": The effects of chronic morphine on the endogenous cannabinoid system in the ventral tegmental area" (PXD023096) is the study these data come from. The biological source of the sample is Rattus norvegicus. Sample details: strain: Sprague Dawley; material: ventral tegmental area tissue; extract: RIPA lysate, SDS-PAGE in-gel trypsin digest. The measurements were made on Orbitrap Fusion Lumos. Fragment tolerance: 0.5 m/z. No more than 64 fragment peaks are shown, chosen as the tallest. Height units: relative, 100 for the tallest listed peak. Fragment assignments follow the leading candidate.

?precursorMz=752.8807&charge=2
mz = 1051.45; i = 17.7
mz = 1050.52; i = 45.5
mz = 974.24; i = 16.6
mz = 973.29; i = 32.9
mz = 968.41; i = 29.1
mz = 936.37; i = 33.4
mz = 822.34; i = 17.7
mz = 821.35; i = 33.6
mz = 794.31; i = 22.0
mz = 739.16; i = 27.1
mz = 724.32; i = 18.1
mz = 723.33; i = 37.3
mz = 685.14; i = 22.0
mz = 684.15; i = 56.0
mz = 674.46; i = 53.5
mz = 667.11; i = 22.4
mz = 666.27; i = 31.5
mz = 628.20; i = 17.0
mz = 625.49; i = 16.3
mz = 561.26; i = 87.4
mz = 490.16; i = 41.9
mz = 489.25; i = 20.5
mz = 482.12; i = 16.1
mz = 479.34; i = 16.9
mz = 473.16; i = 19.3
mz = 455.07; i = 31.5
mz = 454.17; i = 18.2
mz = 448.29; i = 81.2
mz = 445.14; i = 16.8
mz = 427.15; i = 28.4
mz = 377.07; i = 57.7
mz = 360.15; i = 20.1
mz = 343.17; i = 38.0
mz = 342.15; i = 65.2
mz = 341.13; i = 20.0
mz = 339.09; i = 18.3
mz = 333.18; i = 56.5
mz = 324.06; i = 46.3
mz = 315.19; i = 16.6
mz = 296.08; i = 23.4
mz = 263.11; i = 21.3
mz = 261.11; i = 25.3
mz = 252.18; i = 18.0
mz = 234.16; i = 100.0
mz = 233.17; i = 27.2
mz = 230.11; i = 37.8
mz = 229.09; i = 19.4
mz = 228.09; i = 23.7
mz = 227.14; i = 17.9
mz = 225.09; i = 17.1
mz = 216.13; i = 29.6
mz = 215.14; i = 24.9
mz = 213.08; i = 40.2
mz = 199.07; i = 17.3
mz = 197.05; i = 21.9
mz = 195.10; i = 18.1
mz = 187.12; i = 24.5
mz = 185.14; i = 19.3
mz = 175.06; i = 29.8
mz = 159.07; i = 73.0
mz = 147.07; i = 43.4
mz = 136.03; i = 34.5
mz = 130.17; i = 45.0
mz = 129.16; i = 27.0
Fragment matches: {"y1": 147.07, "y2": 234.16, "y3": 333.18, "y4": 448.29, "y5": 561.26, "y6": 674.46, "y7": 821.35, "y8": 936.37, "y9": 1050.52, "b2": 213.08, "b3": 342.15, "b4": 455.07, "b6": 684.15, "y1-H2O": 129.16, "y2-H2O": 216.13, "y3-H2O": 315.19, "b2-H2O": 195.10, "b3-H2O": 324.06, "b6-H2O": 666.27, "a2": 185.14, "a4": 427.15, "b6 isotope": 685.14, "y7 isotope": 822.34, "y9 isotope": 1051.45}
Putative IDs:
- (-17.03)-QTELNDFLLDVSK: confident, 99%
Mods: ammonia loss on the N-terminus; Molecular formula: C67H105N15O24; Theoretical neutral mass: 1503.7457 Da; Mass error: +0.8 ppm; Bonds covered: 11 of 12; From protein: cAMP and cAMP-inhibited cGMP 3',5'-cyclic phosphodiesterase 10A (Pde10a, Q9QYJ6); Order not fixed by the main ion series: Q1-T2